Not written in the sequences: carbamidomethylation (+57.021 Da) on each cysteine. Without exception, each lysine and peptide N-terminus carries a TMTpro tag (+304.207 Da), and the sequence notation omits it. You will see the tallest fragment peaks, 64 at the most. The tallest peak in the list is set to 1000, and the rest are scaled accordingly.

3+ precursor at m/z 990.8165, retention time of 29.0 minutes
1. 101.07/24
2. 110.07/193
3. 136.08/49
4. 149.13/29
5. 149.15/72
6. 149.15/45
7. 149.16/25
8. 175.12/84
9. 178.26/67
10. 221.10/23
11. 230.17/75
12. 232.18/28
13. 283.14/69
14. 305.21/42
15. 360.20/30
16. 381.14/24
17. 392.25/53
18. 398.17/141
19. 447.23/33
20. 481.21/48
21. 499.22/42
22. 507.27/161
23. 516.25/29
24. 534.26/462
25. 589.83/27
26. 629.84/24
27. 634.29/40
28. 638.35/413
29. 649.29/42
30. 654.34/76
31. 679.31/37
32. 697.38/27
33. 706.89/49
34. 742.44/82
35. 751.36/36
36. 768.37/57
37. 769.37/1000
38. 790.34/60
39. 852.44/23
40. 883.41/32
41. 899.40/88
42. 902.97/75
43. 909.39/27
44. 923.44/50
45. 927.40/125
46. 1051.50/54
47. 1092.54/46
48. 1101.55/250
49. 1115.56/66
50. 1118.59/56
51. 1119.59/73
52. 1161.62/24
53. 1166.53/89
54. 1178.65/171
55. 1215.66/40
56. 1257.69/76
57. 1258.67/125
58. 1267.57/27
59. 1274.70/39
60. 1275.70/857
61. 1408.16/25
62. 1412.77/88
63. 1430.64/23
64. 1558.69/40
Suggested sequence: SDFDPGQDTYQHPPKDSSGQR (probable)
Calculated mass: 2969.4401 Da; Matched intensity: 81%; Backbone bonds with an ion: 17 of 20; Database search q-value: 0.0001; Protein: Aconitate hydratase, mitochondrial (Aco2, Q99KI0); Location: 535-555; Species: Mus musculus; Precursor neutral mass: 2969.428 Da
Fragment matches:
y1: 175.12
y3: 360.20
y4: 447.23
y5: 534.26
y6: 649.29
y8: 1178.65
y8²⁺: 589.83
y9: 1275.70
y9²⁺: 638.35
y10: 1412.77
y10²⁺: 706.89
y12²⁺: 852.44
y13²⁺: 902.97
y17²⁺: 1101.55
b1: 392.25
b2: 507.27
b3: 654.34
b4: 769.37
b6: 923.44
b7: 1051.50
b8: 1166.53
b9: 1267.57
b10: 1430.64
b11: 1558.69
y5-H2O: 516.25
y8-NH3: 1161.62
y9-H2O: 1257.69
y9-NH3: 1258.67
y9-NH3²⁺: 629.84
y17-H2O²⁺: 1092.54
b4-H2O: 751.36
int(PGQ): 283.14
int(DPGQ): 398.17
int(PGQDT): 499.22
int(PPKD): 742.44
immonium Q: 101.07
immonium H: 110.07
immonium Y: 136.08
whole tag: 305.21

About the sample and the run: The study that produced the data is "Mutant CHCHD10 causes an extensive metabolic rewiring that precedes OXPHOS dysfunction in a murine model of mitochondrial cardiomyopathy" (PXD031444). The biological source of the sample is Mus musculus. The sample: material: heart. Digestion was done with trypsin. Acquisition details: instrument Orbitrap Fusion Lumos, fragmentation HCD.